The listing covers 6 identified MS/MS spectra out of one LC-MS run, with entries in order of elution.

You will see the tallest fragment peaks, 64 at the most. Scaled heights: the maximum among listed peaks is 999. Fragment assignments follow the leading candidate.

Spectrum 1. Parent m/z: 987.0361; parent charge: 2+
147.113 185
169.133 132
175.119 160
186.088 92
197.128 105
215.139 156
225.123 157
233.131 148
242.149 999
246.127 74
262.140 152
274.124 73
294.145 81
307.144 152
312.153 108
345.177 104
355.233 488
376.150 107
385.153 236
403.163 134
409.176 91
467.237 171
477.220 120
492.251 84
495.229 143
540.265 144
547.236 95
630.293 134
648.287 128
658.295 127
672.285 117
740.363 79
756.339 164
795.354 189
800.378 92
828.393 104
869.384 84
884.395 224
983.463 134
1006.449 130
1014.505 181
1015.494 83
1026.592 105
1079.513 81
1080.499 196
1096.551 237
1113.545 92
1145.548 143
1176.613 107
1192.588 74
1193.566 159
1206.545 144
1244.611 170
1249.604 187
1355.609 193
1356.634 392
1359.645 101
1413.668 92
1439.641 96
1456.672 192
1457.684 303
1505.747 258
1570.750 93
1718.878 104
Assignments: y1 = 147.113, b2-NH3 = 225.123, b2 = 242.149, y2 = 262.140, int. SKE = 345.177, b3 = 355.233, y4 = 492.251, int. PSKEDD = 672.285, y10 = 1193.566, y13 = 1505.747
Best candidate: IQIIPSKEDDKTIMVDK [0.90]
Intensity explained: 27%
Neutral mass: 1972.058 Da
Further peaks fit a co-eluting peptide: ANATHYGLGAGVFTSDM(ox)DK (2+), giving b2 = 186.088, y3 = 409.176, b5 = 495.229, b6 = 658.295, b8 = 828.393

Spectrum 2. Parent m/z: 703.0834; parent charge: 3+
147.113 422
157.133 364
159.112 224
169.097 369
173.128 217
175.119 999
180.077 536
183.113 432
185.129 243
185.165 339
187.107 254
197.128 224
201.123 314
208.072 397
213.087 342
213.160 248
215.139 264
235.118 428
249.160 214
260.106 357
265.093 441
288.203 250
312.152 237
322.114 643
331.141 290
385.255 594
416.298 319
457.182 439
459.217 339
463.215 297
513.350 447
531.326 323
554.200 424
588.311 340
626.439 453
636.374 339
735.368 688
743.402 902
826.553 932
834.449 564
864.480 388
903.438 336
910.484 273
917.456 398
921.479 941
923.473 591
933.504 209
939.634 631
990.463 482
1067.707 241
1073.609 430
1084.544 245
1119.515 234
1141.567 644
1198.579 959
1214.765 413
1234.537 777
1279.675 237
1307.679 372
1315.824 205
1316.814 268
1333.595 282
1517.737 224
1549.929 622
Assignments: a2 = 159.112, b2-H2O = 169.097, y1 = 175.119, b2 = 187.107, y2 = 288.203, y3 = 385.255, y4 = 513.350, y5 = 626.439, y7 = 826.553, y8 = 939.634, y9 = 1067.707, y10 = 1214.765, y11 = 1315.824, y13 = 1549.929
Best candidate: VSSGVKPHTFQLSLLKPIR [0.99]
Intensity explained: 25%
Neutral mass: 2106.228 Da

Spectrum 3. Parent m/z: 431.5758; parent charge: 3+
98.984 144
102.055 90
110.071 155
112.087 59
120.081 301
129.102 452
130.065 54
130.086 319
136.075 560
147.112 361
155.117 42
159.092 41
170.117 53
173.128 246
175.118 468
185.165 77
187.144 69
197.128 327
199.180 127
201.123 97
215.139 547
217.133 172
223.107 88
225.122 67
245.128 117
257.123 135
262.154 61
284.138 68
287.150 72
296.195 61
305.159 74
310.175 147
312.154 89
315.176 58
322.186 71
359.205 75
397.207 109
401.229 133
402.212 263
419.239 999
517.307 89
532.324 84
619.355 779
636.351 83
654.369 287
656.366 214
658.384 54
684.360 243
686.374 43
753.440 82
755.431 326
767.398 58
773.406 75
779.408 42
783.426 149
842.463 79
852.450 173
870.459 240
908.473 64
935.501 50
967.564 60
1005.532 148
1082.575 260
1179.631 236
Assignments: immonium R-NH3 = 112.087, immonium F = 120.081, y1-H2O = 129.102, y1-NH3 = 130.086, immonium Y = 136.075, y1 = 147.112, immonium W = 159.092, y2 = 310.175, y3 = 397.207, int. PFR = 401.229, int. PFRPW = 684.360, y6 = 779.408, int. PFRPWV = 783.426, y7 = 935.501, y8 = 1082.575, y9 = 1179.631
Best candidate: IPFRPWVSYK [0.99]
Intensity explained: 30%
Neutral mass: 1291.706 Da
Further peaks fit a co-eluting peptide: ILVTLVHTLQR (3+), giving y1 = 175.118, y4 = 517.307, y5 = 654.369, y6 = 753.440, y8 = 967.564

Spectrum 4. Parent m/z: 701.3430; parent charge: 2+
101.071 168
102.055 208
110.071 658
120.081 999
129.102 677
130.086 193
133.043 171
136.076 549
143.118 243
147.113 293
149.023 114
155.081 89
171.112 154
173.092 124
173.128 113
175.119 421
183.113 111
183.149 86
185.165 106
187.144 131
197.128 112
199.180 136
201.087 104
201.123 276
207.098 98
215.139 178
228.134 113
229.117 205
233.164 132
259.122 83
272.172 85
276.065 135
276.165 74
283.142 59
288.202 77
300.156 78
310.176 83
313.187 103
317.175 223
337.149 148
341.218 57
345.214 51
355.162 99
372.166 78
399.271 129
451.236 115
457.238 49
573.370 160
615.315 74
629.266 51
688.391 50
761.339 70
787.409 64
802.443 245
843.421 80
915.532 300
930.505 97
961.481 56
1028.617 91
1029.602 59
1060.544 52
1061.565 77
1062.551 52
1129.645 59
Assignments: immonium F = 120.081, y1-H2O = 129.102, y1-NH3 = 130.086, immonium C(cam) = 133.043, immonium Y = 136.076, a2 = 143.118, y1 = 147.113, b2 = 171.112, int. LDA = 300.156, y2 = 310.176, y3 = 457.238, y5 = 615.315, y7 = 843.421
Best candidate: AVC(cam)DILDASFYK [0.99]
Intensity explained: 35%
Neutral mass: 1400.671 Da

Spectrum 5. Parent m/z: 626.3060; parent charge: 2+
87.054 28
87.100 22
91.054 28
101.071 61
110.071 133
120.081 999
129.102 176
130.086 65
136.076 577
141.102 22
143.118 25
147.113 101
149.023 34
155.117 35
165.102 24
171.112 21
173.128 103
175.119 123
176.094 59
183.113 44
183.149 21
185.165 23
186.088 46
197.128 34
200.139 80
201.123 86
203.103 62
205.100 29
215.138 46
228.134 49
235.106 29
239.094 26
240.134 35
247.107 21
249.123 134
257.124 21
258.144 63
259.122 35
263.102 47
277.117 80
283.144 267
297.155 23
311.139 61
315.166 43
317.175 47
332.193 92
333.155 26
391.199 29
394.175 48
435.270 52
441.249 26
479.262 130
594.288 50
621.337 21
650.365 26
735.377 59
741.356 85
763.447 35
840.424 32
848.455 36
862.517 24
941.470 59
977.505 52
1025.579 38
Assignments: immonium Q = 101.071, immonium F = 120.081, y1-H2O = 129.102, y1-NH3 = 130.086, immonium Y = 136.076, y1 = 147.113, int. TV-CO = 173.128, int. TV-H2O = 183.113, int. GQ = 186.088, int. TV = 201.123, int. FD-CO = 235.106, y2-NH3 = 258.144, int. FD = 263.102, a2 = 283.144, b2 = 311.139, y3-NH3 = 315.166, y3 = 332.193, int. FGQ = 333.155, b3-H2O = 394.175, y4 = 479.262, y5 = 594.288, y6 = 741.356, y7 = 840.424, y8 = 941.470
Best candidate: FYTVFDFGQK [0.99]
Intensity explained: 66%
Neutral mass: 1250.597 Da

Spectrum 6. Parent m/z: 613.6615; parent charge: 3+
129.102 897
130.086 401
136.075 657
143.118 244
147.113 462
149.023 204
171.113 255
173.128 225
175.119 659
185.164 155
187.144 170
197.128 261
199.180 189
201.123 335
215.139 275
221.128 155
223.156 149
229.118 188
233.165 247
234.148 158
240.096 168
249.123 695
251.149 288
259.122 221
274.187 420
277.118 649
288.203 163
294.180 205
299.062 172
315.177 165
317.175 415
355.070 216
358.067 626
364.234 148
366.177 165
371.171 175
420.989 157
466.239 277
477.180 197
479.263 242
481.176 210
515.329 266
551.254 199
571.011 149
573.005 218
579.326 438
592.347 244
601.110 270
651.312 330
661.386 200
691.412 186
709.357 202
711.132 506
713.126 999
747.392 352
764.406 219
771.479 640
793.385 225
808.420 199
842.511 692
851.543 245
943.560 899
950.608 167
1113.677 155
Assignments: y1 = 175.119, y2 = 274.187, b7 = 651.312, y7 = 747.392, b8 = 764.406
Best candidate: KGGSSSFLQSLSSLADVR [0.90]
Intensity explained: 10%
Neutral mass: 1837.963 Da

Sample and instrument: The material is from Schistosoma mansoni. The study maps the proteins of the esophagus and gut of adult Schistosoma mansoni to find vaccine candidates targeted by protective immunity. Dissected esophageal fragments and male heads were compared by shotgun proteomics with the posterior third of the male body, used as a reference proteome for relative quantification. The sample: material: male head; time: adult, 45 days after mouse infection; sex: male. Proteolysis was carried out with trypsin.